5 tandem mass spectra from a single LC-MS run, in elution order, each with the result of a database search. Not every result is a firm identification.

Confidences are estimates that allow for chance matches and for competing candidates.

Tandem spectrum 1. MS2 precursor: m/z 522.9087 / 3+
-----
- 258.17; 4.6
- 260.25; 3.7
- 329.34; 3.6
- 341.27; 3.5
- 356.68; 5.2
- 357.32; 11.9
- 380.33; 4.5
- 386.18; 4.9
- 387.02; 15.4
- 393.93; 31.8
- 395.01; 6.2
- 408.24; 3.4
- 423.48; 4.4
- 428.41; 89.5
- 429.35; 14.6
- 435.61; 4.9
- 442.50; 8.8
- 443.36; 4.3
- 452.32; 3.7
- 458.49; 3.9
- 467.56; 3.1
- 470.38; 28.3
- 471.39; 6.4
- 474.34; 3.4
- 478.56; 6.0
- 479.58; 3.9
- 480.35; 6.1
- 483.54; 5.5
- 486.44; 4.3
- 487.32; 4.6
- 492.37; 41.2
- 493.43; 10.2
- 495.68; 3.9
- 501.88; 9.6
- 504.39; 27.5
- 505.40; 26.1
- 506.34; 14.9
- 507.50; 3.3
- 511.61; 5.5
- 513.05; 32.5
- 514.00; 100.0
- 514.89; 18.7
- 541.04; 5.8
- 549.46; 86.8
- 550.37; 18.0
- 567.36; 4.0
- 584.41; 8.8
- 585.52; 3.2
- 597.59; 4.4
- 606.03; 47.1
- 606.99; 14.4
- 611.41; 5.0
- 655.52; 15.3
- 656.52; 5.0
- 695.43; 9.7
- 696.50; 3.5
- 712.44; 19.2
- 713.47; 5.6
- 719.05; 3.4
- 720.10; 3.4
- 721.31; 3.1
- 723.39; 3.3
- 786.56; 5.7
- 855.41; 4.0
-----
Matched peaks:
mz,ion
258.17,b3
357.32,b4
428.41,y7 2+
452.32,b5-H2O
470.38,b5
471.39,b5 13C
480.35,y4
492.37,y8 2+
549.46,y9 2+
584.41,b6
585.52,b6 13C
606.03,y10 2+
611.41,y5
655.52,y11 2+
712.44,b7
713.47,b7 13C
855.41,y7
Putative peptide: AGEVINQPM[Oxidation]MM[Dioxidation]AAR (confidence 70%) / AGEVINQPM[Oxidation]M[Dioxidation]MAAR (confidence 10%) / AGEVINQP[Oxidation]MMM[Dioxidation]AAR (confidence 5%)
Neutral mass: 1565.704 Da

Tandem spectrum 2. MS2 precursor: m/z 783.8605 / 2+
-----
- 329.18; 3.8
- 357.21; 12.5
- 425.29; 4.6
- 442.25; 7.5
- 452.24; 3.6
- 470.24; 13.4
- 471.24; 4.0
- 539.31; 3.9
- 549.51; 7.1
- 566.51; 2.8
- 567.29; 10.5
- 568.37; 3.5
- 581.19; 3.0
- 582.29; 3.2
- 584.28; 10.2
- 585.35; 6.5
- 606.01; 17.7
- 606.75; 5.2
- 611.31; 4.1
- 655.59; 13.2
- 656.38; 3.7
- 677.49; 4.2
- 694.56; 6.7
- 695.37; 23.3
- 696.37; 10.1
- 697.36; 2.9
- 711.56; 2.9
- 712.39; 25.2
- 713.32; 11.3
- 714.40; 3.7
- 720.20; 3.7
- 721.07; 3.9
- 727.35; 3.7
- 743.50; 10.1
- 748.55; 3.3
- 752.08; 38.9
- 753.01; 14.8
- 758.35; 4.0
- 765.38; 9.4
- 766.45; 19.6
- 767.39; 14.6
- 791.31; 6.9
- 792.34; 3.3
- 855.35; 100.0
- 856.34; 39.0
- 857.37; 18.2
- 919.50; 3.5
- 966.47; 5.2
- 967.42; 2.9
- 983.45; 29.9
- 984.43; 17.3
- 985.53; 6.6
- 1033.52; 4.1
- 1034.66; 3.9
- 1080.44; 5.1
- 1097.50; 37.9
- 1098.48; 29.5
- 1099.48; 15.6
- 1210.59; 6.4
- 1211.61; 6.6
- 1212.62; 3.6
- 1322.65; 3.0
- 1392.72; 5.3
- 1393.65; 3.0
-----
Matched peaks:
mz,ion
329.18,a4
357.21,b4
442.25,a5
452.24,b5-H2O
470.24,b5
471.24,b5 13C
567.29,b6-NH3
568.37,b6-NH3 13C
584.28,b6
606.01,y10 2+
611.31,y5
655.59,y11 2+
695.37,b7-NH3
696.37,b7-NH3 13C
712.39,b7
713.32,b7 13C
748.55,y13 2+
758.35,y6
855.35,y7
856.34,y7 13C
966.47,y8-NH3
967.42,y8-NH3 13C
983.45,y8
984.43,y8 13C
1080.44,y9-NH3
1097.50,y9
1098.48,y9 13C
1210.59,y10
1392.72,b13
1393.65,b13 13C
Putative peptide: AGEVINQPM[Oxidation]M[Dioxidation]MAAR (confidence 70%) / AGEVINQPMM[Dioxidation]M[Oxidation]AAR (confidence 10%) / AGEVINQPM[Dioxidation]MM[Oxidation]AAR (confidence 10%)
Neutral mass: 1565.706 Da

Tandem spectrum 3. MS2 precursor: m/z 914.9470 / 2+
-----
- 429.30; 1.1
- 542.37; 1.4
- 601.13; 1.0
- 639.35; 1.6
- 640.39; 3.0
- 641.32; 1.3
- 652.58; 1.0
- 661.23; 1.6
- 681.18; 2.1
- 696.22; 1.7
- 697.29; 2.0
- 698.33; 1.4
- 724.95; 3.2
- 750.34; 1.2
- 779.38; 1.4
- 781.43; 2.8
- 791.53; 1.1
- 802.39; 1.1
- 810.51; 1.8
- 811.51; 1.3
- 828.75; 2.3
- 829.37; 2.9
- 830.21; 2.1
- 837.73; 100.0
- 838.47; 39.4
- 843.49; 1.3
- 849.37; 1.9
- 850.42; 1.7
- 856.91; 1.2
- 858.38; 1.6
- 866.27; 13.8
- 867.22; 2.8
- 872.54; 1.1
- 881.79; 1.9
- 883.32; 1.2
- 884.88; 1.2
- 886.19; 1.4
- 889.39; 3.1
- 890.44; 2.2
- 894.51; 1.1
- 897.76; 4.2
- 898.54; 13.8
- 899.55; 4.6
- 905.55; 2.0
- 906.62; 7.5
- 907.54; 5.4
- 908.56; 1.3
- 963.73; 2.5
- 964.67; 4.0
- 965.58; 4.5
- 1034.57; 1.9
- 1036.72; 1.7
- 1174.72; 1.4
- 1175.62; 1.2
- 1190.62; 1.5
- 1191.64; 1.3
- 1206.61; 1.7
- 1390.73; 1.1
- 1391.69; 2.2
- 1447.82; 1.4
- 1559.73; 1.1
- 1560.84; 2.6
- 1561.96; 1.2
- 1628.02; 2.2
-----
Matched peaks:
mz,ion
681.18,b8
838.47,a10
866.27,b10
867.22,b10 13C
889.39,y10-NH3
890.44,y10-NH3 13C
963.73,y11
Putative peptide: VGP[Oxidation]P[Oxidation]GPSGNAGPP[Oxidation]GPP[Oxidation]GPAGK (confidence 25%) / VGPP[Oxidation]GP[Oxidation]SGNAGPP[Oxidation]GPP[Oxidation]GPAGK (confidence 5%)
Neutral mass: 1827.879 Da

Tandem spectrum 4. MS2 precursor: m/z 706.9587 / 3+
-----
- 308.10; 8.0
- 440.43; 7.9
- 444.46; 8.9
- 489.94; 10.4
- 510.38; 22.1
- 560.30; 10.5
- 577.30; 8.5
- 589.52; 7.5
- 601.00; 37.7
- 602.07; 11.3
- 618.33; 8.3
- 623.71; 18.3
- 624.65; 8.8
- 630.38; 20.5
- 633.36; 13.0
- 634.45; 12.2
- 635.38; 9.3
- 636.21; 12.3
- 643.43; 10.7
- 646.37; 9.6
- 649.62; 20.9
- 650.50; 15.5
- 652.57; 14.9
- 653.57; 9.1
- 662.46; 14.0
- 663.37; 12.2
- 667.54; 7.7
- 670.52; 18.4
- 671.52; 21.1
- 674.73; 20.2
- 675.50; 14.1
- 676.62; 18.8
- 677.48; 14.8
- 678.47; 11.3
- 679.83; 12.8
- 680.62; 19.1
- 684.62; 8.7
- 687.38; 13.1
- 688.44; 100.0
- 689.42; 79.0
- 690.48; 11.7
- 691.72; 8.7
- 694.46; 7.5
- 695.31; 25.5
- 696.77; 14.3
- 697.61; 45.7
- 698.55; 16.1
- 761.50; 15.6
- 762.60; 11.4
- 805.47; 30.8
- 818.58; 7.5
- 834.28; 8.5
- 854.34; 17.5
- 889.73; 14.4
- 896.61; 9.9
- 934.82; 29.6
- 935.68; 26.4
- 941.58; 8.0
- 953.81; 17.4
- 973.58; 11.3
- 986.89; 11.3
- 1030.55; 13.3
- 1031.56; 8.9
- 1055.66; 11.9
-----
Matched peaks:
mz,ion
510.38,y4
577.30,b5
633.36,b12 2+
643.43,y11 2+
680.62,y6
687.38,b7-H2O
805.47,b15 2+
834.28,b8
941.58,y8
Putative peptide: EGETC[Carbamidomethyl]GAEDNDSC[Propionamide]GISLYK (confidence 40%)
Neutral mass: 2117.854 Da

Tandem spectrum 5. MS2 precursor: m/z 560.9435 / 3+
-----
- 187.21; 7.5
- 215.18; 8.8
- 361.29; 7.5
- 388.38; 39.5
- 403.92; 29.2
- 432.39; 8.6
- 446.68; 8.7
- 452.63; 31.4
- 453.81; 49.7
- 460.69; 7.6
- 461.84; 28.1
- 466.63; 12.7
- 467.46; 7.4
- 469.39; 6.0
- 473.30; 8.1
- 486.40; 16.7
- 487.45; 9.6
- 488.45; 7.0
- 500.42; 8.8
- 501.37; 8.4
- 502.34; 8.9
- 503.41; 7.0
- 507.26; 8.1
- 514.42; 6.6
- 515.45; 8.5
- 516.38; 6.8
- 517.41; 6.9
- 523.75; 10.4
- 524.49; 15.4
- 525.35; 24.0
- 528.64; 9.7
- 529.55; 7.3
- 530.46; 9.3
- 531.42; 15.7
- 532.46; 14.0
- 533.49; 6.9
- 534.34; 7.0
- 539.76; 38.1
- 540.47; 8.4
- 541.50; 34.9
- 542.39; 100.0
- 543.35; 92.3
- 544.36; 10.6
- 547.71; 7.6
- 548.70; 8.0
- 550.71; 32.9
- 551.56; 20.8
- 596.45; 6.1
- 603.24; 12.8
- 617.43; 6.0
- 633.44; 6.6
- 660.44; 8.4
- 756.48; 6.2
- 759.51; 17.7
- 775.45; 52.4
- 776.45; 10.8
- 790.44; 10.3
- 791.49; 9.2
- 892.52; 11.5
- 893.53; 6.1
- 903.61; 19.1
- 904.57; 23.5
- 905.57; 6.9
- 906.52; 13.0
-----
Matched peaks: nothing assigned
Putative peptide: none found
Neutral mass: 1679.809 Da

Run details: Taxon: Homo sapiens. Sample conditions: material: carotid atherosclerotic plaque tissue; clinical group: carotid atherosclerosis; method: SDS-PAGE in-gel tryptic digest, label-free LC-MS/MS; fraction: gel band 3. Protein cleavage by trypsin. The method of fragmentation was CID. MS2 resolution: low (0.5 m/z tolerance).